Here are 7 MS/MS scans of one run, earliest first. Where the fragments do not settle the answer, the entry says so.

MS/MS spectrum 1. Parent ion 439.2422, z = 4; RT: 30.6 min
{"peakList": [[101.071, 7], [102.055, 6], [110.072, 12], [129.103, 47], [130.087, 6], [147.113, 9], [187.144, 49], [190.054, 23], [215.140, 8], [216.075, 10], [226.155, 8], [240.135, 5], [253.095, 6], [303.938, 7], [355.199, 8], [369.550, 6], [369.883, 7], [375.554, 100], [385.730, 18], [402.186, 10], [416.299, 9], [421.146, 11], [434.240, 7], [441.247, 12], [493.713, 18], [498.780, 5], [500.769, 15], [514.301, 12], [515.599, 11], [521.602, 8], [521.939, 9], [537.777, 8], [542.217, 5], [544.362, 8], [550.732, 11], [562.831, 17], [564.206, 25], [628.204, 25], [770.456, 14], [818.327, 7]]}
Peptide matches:
- LKHSQSPDSGKESLLK (confidence 60%)
- none of these (confidence 40%)
Marked peaks: Q immonium (101.071), E immonium (102.055), H immonium (110.072), y1-H2O+ (129.103), y1-NH3+ (130.087), y1+ (147.113), y3++ (187.144)

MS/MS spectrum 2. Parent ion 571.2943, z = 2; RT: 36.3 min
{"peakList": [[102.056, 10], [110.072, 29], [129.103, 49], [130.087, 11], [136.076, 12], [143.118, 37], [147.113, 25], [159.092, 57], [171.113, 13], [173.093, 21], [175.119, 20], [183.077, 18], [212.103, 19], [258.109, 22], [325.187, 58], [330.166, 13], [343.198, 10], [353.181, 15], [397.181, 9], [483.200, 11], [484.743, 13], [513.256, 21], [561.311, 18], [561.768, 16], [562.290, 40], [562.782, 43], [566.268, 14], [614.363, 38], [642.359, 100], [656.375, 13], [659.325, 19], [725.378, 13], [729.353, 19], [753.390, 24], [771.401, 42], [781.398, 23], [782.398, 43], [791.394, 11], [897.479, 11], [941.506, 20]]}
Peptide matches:
- EAGIEPNGQVK (confidence 99%)
Bonds covered: 5 of 10
From protein: Calmodulin-like protein 4 (Calml4, Q91WQ9)
Marked peaks: a1+ (102.056), y1-H2O+ (129.103), y1-NH3+ (130.087), y1+ (147.113), a2+ (173.093), b2-H2O+ (183.077), b3+ (258.109), b4-H2O+ (353.181), int(PNGQ) (397.181), prec-H2O++ (562.290), prec-NH3++ (562.782), y6+ (642.359), y7-H2O+ (753.390), y7+ (771.401), y9+ (941.506)

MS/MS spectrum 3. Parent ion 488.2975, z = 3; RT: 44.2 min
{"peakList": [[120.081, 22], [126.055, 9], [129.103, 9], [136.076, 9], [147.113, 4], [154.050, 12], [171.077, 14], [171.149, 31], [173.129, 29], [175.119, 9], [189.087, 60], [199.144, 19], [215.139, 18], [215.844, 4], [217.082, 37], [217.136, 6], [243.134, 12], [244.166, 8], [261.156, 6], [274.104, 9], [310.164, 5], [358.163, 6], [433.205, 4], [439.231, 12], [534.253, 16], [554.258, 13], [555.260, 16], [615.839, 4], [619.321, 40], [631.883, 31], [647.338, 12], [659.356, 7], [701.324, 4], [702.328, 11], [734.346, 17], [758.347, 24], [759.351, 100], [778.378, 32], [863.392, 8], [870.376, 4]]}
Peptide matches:
- SIGERPVLKAPAPK (confidence 60%)
- none of these (confidence 40%)
Marked peaks: y1-H2O+ (129.103), y1+ (147.113), a2+ (173.129), y2+ (244.166), y12++ (631.883)
Further peaks fit a co-eluting peptide: SEGFDTYR (2+, m/z 487.71): y1+ (175.119), b2+ (217.082), b3+ (274.104), y3+ (439.231), y4+ (554.258), y5+ (701.324), y6+ (758.347)

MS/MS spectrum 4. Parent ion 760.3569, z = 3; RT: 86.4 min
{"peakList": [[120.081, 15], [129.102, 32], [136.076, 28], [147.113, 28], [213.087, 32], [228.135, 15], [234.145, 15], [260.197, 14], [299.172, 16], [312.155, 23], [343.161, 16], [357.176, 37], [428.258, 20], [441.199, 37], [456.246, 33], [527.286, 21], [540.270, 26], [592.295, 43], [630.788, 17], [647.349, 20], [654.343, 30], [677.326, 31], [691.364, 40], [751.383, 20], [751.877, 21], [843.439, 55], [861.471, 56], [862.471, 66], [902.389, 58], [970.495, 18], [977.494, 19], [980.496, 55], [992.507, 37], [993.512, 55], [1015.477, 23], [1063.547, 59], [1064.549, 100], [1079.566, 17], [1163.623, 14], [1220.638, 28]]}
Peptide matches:
- LNDKLDYEC[+57.0215]LIGYENEYK (confidence 90%)
Bonds covered: 5 of 17
From protein: Complement factor H-related protein C (Cfhr4, Q0KHD3)
Marked peaks: y1-H2O+ (129.102), Y immonium (136.076), y1+ (147.113), b2+ (228.135), b3+ (343.161), y7+ (902.389), y8+ (1015.477)
Further peaks fit a co-eluting peptide: ADIGVAMGIVGSDVSK (2+, m/z 759.90): y2+ (234.145), b4+ (357.176), b5+ (456.246), b6+ (527.286), y6+ (592.295), y7+ (691.364), y9+ (861.471), y10+ (992.507), y11+ (1063.547)

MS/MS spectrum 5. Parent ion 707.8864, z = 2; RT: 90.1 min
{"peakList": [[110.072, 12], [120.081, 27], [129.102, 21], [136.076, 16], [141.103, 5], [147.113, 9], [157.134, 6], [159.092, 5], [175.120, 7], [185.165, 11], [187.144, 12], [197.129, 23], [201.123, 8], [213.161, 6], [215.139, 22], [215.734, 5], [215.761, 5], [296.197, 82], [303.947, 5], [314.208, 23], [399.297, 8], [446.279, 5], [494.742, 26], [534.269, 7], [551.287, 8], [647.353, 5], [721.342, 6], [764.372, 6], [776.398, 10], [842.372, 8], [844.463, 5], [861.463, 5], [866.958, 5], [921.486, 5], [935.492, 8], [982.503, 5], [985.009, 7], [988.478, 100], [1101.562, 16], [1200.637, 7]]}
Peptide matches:
- LTVLPDELC[+57.0215]NLK (confidence 99%)
Bonds covered: 7 of 11
From protein: Leucine-rich repeat-containing protein 57 (Lrrc57, Q9D1G5)
Marked peaks: y1-H2O+ (129.102), y1+ (147.113), int(VL-CO) (185.165), a2+ (187.144), b2-H2O+ (197.129), int(TV) (201.123), int(VL) (213.161), b2+ (215.139), b3-H2O+ (296.197), b3+ (314.208), y8++ (494.742), y4+ (534.269), y9++ (551.287), y5+ (647.353), y6+ (776.398), y8+ (988.478), y9+ (1101.562), y10+ (1200.637)

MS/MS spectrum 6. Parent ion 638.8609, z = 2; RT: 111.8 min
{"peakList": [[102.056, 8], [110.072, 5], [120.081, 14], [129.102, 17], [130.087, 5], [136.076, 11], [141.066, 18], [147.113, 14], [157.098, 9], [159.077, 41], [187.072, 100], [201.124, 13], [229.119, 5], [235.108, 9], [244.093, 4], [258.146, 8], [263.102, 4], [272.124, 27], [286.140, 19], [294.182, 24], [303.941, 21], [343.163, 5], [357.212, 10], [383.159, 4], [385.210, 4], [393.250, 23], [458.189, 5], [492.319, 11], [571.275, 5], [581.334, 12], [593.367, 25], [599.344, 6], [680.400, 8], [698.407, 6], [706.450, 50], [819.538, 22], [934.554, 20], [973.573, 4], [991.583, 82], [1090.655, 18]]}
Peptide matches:
- GEVGDILTVVFK (confidence 99%)
Bonds covered: 10 of 11
From protein: Hephaestin (Heph, Q9Z0Z4)
Marked peaks: E immonium (102.056), F immonium (120.081), y1-H2O+ (129.102), y1-NH3+ (130.087), y1+ (147.113), int(VG) (157.098), a2+ (159.077), b2+ (187.072), int(TV) (201.124), int(EV) (229.119), a3+ (258.146), int(VGD) (272.124), b3+ (286.140), y2+ (294.182), b4+ (343.163), int(VGDI) (385.210), y3+ (393.250), b5+ (458.189), y4+ (492.319), b6+ (571.275), y5+ (593.367), y6+ (706.450), y7+ (819.538), y8+ (934.554), y9-H2O+ (973.573), y9+ (991.583), y10+ (1090.655)

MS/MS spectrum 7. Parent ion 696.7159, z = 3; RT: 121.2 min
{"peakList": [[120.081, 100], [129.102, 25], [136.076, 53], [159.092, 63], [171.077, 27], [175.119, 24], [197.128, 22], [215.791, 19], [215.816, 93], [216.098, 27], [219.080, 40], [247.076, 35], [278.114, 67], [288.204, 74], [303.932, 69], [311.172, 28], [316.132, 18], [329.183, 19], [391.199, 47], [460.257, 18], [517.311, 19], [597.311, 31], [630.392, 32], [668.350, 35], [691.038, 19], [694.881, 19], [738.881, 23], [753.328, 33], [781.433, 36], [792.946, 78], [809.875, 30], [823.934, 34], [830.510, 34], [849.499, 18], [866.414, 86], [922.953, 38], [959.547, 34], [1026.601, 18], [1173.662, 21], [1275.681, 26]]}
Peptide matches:
- QSLLGLSFFNSILAHGDLR (confidence 99%)
Bonds covered: 10 of 18
From protein: VPS35 endosomal protein-sorting factor-like (Vps35l, Q8BWQ6)
Marked peaks: F immonium (120.081), y1+ (175.119), b2+ (216.098), y2+ (288.204), b3-H2O+ (311.172), b3+ (329.183), y4+ (460.257), y5+ (597.311), y6+ (668.350), prec-NH3+++ (691.038), y13++ (738.881), y7+ (781.433), y15++ (823.934)

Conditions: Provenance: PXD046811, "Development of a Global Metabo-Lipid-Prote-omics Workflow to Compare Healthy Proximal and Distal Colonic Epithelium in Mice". Organism(s): Mus musculus. Experimental condition: genotype: wild type; health: healthy. Peptides were generated by digestion with trypsin. MS2 spectra: HCD, acquired on Q Exactive HF-X.